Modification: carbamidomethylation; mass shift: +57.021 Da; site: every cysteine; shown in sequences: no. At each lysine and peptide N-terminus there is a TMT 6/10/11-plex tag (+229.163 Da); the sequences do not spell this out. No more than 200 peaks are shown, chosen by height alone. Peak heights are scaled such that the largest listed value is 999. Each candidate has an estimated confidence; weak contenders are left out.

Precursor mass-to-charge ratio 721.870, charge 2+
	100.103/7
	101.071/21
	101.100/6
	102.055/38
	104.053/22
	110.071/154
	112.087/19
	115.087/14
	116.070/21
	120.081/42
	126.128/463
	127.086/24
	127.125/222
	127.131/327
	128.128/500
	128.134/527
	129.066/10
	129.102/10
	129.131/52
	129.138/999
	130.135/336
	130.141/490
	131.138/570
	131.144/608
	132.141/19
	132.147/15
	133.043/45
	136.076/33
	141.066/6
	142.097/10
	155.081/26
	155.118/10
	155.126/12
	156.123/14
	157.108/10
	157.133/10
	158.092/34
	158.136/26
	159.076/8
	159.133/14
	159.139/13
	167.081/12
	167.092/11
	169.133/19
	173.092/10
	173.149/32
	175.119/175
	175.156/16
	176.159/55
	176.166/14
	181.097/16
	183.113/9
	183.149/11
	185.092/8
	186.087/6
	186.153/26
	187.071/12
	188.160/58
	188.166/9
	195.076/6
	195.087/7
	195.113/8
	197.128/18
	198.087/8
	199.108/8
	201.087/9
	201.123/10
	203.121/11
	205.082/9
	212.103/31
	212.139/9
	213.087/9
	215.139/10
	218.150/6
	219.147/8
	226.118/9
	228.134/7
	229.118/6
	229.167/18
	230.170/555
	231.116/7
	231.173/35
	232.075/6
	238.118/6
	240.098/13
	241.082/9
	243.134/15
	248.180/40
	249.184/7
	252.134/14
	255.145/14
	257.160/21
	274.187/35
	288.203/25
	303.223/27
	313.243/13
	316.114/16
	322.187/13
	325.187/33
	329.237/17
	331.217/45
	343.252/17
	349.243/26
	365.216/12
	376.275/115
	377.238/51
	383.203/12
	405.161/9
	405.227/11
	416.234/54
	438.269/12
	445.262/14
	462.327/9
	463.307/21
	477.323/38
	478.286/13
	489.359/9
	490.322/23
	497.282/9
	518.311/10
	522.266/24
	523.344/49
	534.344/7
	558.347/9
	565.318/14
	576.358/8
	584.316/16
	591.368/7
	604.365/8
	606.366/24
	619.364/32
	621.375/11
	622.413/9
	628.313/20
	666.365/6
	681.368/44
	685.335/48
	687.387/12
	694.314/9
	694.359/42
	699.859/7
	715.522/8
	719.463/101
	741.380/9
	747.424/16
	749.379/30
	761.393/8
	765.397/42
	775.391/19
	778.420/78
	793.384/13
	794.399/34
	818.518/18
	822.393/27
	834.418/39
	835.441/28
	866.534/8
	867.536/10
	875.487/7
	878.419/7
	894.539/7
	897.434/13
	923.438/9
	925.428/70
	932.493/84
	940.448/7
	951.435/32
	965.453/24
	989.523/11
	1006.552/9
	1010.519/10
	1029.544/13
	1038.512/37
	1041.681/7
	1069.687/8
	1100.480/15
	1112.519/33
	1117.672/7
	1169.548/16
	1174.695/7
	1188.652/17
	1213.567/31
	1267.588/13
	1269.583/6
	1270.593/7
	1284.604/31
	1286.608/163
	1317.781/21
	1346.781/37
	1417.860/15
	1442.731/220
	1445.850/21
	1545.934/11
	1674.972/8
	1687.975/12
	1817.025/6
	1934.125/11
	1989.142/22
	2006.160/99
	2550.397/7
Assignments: 175.119 y1+ +R; 274.187 y2+ +V; 405.227 y3+ +M; 518.311 y4+ +L; 749.379 y6+ +AC; 878.419 y7+ +E; 965.453 y8+ +S; 1112.519 y9+ +F; 331.217 b1+ +T; 478.286 b2+ +F; 565.318 b3+ +S; 694.359 b4+ +E; 765.397 b5+ +A; 925.428 b6+ +C; 1038.512 b7+ +L; 1169.548 b8+ +M; 157.108 y1-H2O+; 158.092 y1-NH3+; 257.160 y2-NH3+; 303.223 a1+; 666.365 a4+; 897.434 a6+; 1010.519 a7+; 1442.731 prec+; 102.055 E immonium; 104.053 M immonium; 112.087 R-NH3 immonium; 120.081 F immonium; 133.043 C(cam) immonium; 230.170 intact tag; 126.128 reporter; 127.125 reporter; 127.131 reporter; 128.128 reporter; 128.134 reporter; 129.131 reporter; 129.138 reporter; 130.135 reporter; 130.141 reporter; 131.138 reporter; 131.144 reporter; 132.141 reporter iso1; 132.147 reporter iso1; 231.173 intact tag iso1
Call: TFSEACLMVR, confident
Modifications: only the fixed ones
Molecular formula: C59[13C]4H104N15[15N]O18S2
Bonds covered: 9 of 9
From protein: Small ribosomal subunit protein mS29 (DAP3, P51398)
Residues: 93-102
Species: Homo sapiens
Precursor neutral mass: 1441.725 Da
Stretches of unproven order: none

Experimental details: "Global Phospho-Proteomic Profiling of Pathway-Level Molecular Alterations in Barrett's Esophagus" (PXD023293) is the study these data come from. The sample originates from Homo sapiens. Recorded for this sample: material: esophageal biopsy; multiplexed: Barrett's esophagus, paired adjacent normal and non-Barrett's control biopsies. Digestion of the proteins employed trypsin. Source instrument: Q Exactive HF-X. The software merged each recognised isotope cluster into one peak at charge 1.